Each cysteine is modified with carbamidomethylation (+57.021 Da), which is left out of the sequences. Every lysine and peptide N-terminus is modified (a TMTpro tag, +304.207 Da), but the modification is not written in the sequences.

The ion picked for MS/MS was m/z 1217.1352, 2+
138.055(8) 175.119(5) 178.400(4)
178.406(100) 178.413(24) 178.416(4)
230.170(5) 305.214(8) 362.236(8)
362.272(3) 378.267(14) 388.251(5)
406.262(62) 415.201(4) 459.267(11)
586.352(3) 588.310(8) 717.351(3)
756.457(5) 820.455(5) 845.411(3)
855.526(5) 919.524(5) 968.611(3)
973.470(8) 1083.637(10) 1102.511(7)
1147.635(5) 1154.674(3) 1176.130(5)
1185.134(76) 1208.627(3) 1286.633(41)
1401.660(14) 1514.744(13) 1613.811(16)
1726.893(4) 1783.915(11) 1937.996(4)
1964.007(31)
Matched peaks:
175.12  y1
459.27  y4
588.31  y5
717.35  y6
845.41  y7
973.47  y8
1102.51  y9
1286.63  y11
1401.66  y12
1514.74  y13
1613.81  y14
1726.89  y15
1783.92  y16
406.26  b1
820.46  b5
919.52  b6
1147.64  b8
1964.01  y18-CH4SO
586.35  b3-CH4SO
756.46  b5-CH4SO
855.53  b6-CH4SO
968.61  b7-CH4SO
1083.64  b8-CH4SO
1154.67  b9-CH4SO
378.27  a1
1185.13  p-CH4SO(2+)
1208.63  p-NH3(2+)
415.20  internal PM[Oxidation]GI
305.21  whole tag
Match: TPM[Oxidation]GIVLDALEQQEEGINR, probability 0.99
Modifications: oxidation on M3
Monoisotopic mass: 2432.2542 Da
Protein match: PRA1 family protein 3 (ARL6IP5, O75915)
Location: 160-178
Taxon: Homo sapiens

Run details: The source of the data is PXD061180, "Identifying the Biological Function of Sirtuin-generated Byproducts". The sample was obtained from Homo sapiens. The sample: strain: HCT116; material: cell lysate; extract: soluble fraction after 48-58 °C heat gradient; multiplexed treatments: water control, O-acetyl-ADP-ribose, ADP-ribose, nicotinamide, NAD, AMP (1 mM each). The protein sample was treated with trypsin for digestion. Fragmentation: HCD; instrument: Orbitrap Fusion Lumos.